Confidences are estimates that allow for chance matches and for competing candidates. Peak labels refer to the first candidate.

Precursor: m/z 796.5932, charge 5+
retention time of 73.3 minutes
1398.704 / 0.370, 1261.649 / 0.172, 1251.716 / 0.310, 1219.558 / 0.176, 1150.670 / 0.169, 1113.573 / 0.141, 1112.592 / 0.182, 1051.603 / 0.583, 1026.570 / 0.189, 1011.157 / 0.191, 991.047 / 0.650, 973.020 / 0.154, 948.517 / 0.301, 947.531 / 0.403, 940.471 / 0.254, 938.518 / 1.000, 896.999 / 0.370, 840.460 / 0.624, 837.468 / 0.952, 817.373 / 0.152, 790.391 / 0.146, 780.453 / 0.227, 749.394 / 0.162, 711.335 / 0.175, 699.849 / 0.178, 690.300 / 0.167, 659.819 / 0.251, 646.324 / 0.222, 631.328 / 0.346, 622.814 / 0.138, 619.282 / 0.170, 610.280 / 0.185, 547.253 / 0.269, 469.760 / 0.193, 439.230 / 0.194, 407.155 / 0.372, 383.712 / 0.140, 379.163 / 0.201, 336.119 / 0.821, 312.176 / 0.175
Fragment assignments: 439.23: b_8²⁺, 547.25: y_5, 622.81: y_12²⁺, 646.32: y_6, 699.85: y_14²⁺, 749.39: b_7, 940.47: y_26³⁺, 1011.16: y_28³⁺, 1398.70: y_14
Top candidate: FSKFPAAQAPDPSETPKIETDHWPGPPSFAVVGPDMK
Est. probability: 60%
Measured neutral mass: 3977.930 Da

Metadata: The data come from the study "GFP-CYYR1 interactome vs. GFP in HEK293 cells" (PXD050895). Source organism: Homo sapiens. The study asks which proteins interact with the previously uncharacterised protein CYYR1. HEK293 cells were transfected with GFP-CYYR1 or GFP alone, and lysates were purified on GFP-Trap resin and compared by label-free quantitative proteomics, with five biological replicates per condition. Sample conditions: strain: HEK293; material: cell lysate; extract: GFP-Trap affinity pull-down. The enzyme used for digestion was trypsin. Fragmentation: HCD; instrument: Q Exactive HF-X.